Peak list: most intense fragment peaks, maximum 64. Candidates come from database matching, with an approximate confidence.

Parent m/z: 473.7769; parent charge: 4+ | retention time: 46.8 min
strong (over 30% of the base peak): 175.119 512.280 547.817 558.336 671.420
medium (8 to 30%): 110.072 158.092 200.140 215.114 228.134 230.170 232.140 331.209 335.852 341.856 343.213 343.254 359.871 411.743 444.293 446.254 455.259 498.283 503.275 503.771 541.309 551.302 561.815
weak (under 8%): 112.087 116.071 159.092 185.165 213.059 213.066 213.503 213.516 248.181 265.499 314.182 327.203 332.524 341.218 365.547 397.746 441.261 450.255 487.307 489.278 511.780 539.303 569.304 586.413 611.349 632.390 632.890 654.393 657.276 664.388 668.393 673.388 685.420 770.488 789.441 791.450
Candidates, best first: {"[TMT6plex]-RAVEHSNVVINLVGR": "very strong, 99%"}
Mods: a TMT 6/10/11-plex tag on the N-terminus | Error: -9.0 ppm | Backbone bonds with an ion: 12 of 14 | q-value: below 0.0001 | Order not shown by the fragments: R1-V3
Fragment matches:
| m/z | ion |
|---|---|
| 175.12 | y1 +R |
| 232.14 | y2 +G |
| 331.21 | y3 +V |
| 444.29 | y4 +L |
| 558.34 | y5 +N |
| 671.42 | y6 +I |
| 770.49 | y7 +V |
| 446.25 | y12+++ |
| 685.42 | b4 |
| 343.21 | b4++ |
| 411.74 | b5++ +H |
| 455.26 | b6++ +S |
| 512.28 | b7++ +N |
| 341.86 | b7+++ |
| 561.82 | b8++ +V |
| 611.35 | b9++ +V |
| 158.09 | y1-NH3 |
| 215.11 | y2-NH3 |
| 314.18 | y3-NH3 |
| 541.31 | y5-NH3 |
| 654.39 | y6-NH3 |
| 668.39 | b4-NH3 |
| 503.28 | b7-H2O++ |
| 503.77 | b7-NH3++ |
| 200.14 | IN-CO internal |
| 228.13 | IN internal |
| 327.20 | VIN internal |
| 341.22 | INL internal |
| 110.07 | imm(H) |
| 112.09 | imm(R-NH3) |
| 230.17 | whole tag |

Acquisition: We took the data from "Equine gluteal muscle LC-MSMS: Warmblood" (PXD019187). This sample is of Equus caballus origin. Cleaved with trypsin. The peptides were measured on Q Exactive HF.